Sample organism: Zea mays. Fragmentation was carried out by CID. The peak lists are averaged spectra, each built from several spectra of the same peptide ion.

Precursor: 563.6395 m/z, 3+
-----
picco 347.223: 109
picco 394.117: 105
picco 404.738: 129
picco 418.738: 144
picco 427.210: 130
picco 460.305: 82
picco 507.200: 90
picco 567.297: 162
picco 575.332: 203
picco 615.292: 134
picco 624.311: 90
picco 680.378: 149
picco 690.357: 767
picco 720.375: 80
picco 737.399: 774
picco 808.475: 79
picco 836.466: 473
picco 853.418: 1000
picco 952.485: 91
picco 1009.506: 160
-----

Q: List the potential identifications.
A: KLHGMLGVYDDILSK (99%)

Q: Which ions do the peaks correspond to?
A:
y7: 853.418
b7: 737.399
y6: 690.357
b8: 836.466
y5: 575.332
b5: 567.297
y9: 1009.506
b6: 680.378
b8^2: 418.738
b11^2: 615.292
y7^2: 427.210
y3: 347.223
int. YDD: 394.117
y8: 952.485
int. YDDI: 507.200
y4: 460.305
b7-NH3: 720.375
a8: 808.475

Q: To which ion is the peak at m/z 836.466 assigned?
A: At m/z 836.466: b8, corresponding to the first 8 residues (KLHGMLGV), charge 1+.

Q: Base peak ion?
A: At m/z 853.418 the ion is y7, which denotes the last 7 residues (YDDILSK), charge 1+.

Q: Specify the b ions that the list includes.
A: b5, b6, b7, b8 and b11.

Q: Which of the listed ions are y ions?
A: y3, y4, y5, y6, y7, y8 and y9.